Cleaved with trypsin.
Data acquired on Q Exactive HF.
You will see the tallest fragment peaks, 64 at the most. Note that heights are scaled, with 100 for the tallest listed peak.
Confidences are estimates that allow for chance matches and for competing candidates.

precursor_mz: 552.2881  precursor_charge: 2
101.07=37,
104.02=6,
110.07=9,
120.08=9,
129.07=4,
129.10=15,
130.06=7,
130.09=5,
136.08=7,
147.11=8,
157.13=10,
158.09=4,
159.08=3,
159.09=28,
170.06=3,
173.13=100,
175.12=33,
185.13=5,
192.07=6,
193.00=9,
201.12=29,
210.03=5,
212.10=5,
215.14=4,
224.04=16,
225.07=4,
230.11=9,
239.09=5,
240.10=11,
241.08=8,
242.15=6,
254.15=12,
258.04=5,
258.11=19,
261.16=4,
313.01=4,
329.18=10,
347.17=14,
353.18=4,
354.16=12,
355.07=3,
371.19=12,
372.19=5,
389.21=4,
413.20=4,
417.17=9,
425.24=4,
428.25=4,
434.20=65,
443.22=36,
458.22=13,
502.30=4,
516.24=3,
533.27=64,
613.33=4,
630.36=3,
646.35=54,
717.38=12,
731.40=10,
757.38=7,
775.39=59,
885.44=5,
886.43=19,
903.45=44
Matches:
#1 SLQELVSGDR (near certain, 99%)
Mods: none; Intensity explained: 71%; Backbone bonds with an ion: 7 of 9; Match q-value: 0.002; Observed mass: 1102.562 Da; Residues the ladder does not order: S1-L2, G8-D9
Peak assignments: 101.07 Imm-Q | 158.09 y(1)-NH3 | 173.13 a(2) | 175.12 y(1) | 201.12 b(2) | 230.11 internal QE-CO | 240.10 internal QE-H2O | 242.15 internal LQ | 258.11 internal QE | 329.18 b(3) | 347.17 y(3) | 353.18 internal LQE-H2O | 371.19 internal LQE | 417.17 y(4)-NH3 | 434.20 y(4) | 443.22 y(8)-H2O++ | 458.22 b(4) | 516.24 y(5)-NH3 | 533.27 y(5) | 646.35 y(6) | 757.38 y(7)-H2O | 775.39 y(7) | 885.44 y(8)-H2O | 886.43 y(8)-NH3 | 903.45 y(8)